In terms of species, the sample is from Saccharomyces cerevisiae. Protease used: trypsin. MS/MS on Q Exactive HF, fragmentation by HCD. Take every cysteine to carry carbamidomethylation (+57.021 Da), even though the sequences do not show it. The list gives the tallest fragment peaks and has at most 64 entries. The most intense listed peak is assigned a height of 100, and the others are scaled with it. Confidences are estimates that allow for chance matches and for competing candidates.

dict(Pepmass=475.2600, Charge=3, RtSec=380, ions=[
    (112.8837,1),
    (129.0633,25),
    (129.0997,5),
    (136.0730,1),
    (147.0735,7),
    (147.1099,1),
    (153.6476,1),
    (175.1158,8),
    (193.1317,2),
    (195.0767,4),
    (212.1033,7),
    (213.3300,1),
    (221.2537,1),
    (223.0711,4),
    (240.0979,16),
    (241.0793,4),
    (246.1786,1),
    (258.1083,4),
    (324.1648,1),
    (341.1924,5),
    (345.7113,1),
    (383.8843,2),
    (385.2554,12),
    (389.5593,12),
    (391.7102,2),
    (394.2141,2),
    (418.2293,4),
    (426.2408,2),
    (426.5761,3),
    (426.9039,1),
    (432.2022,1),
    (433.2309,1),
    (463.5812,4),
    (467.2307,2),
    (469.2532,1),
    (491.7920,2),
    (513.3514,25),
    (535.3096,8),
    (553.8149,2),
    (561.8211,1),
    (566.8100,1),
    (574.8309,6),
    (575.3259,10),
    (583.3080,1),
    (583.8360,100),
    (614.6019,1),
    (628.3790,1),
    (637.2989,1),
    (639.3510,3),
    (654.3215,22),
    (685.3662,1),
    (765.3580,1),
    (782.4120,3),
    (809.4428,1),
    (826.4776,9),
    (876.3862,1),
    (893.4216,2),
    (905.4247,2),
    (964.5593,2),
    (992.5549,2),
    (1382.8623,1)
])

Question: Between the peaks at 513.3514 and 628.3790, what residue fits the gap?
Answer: Observed difference: 115.0276. Matching residue: aspartate (D). Residue mass: 115.0269.

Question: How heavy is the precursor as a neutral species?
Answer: Result 1422.758 Da; calc: (m/z − 1.00728) × 3.

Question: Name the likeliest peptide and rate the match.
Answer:
* EQPSRPTDKPLR, almost certain, 99%

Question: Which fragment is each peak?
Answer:
583.8360,y(10)++
513.3514,y(4)
654.3215,internal PSRPTD
240.0979,b(2)-H2O
389.5593,y(10)+++
385.2554,y(3)
575.3259,y(10)-NH3++
826.4776,y(7)
535.3096,y(9)++
574.8309,y(10)-H2O++
341.1924,internal PSR
258.1083,b(2)
241.0793,b(2)-NH3
639.3510,y(11)-NH3++
193.1317,y(3)++
491.7920,y(8)++
469.2532,p-H2O+++
628.3790,y(5)